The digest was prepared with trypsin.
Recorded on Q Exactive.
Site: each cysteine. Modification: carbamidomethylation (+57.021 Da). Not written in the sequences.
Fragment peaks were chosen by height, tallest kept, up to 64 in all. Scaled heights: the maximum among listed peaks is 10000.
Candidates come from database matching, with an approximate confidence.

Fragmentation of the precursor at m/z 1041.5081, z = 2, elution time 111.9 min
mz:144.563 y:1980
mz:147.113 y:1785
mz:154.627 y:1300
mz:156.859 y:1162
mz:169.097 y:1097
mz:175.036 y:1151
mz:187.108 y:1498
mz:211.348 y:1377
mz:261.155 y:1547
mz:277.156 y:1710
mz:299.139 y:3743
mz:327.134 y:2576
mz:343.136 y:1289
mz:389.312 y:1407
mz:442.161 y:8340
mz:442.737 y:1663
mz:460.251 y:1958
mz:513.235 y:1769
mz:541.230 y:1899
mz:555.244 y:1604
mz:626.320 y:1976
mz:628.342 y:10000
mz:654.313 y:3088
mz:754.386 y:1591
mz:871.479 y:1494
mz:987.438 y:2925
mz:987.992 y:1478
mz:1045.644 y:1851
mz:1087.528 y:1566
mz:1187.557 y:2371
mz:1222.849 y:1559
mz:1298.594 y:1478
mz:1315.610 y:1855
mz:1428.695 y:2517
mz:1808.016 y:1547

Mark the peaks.
147.113: y1
261.155: y2
460.251: y4
628.342: y6
987.438: y9
1187.557: y11
1315.610: y12
1428.695: y13
327.134: b2
442.161: b3
541.230: b4
654.313: b5
1298.594: y12-NH3
299.139: a2
513.235: a4
626.320: a5
169.097: int(PA)

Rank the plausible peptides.
  YYDVIIQSLDEDPAAQNK (firm, 99%)

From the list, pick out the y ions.
y1, y2, y4, y6, y9, y11, y12 and y13.